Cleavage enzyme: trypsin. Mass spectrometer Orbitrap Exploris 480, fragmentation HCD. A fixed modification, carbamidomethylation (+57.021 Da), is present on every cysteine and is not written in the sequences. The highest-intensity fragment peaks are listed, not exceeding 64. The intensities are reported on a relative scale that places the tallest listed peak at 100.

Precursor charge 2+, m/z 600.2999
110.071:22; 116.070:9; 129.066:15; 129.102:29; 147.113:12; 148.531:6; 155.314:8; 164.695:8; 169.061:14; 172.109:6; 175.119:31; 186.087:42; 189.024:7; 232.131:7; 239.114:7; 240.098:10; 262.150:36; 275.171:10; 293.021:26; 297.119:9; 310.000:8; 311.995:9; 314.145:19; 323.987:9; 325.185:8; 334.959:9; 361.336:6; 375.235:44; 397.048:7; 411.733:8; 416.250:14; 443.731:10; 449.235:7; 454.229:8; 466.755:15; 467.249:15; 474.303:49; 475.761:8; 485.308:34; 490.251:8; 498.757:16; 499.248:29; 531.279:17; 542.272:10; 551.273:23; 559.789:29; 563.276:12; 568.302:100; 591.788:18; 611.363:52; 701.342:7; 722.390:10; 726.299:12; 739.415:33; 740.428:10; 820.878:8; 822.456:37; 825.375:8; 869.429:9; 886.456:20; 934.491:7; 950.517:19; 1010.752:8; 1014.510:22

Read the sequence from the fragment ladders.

With a charge of 2+, the precursor at m/z 600.2999 amounts to 1198.585 Da as a neutral molecule.

With water plus a proton (19.018) as the starting point, the y ladder from the C-terminus reads:
y1 175.119: +156.101 = R
y2 262.150: +87.031 = S
y3 375.235: +113.085 = L/I
y4 474.303: +99.068 = V
y5 611.363: +137.060 = H
y6 739.415: +128.052 = Q
y7 886.456: +147.041 = M(+15.99)
y8 1014.510: +128.054 = Q
The gap from the last y ion to the whole peptide (MH+) is 185.08, which corresponds to possibly A + N, or G + Q (order not shown)

b ladder, read from the N-terminal end, beginning with a proton (1.007):
b2 186.087: +185.080 = possibly A + N, or G + Q (order not shown)
b3 314.145: +128.058 = Q
b ion 726.299: +412.154 = a stretch that the mass alone does not identify

So far the sequence reads {185.080}QM(ox)QHVLSR, with masses in place of the unread parts. L stands for leucine or isoleucine, which have the same mass.

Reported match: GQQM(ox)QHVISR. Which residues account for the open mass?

GQ accounts for the 185.080 gap (calc. 185.080).
Peptide mass: 1198.588 Da (calculated).

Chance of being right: 99%
Marked peaks:
  110.07 immonium H
  169.06 b2-NH3
  175.12 y1
  186.09 b2
  262.15 y2
  297.12 b3-NH3
  314.15 b3
  375.24 y3
  411.73 y7-CH4SO²⁺
  443.73 y7²⁺
  474.30 y4
  498.76 y8-H2O²⁺
  499.25 y8-NH3²⁺
  563.28 y9-NH3²⁺
  568.30 parent-CH4SO²⁺
  591.79 parent-NH3²⁺
  611.36 y5
  722.39 y6-NH3
  726.30 b6
  739.42 y6
  822.46 y7-CH4SO
  869.43 y7-NH3
  886.46 y7
  950.52 y8-CH4SO
  1014.51 y8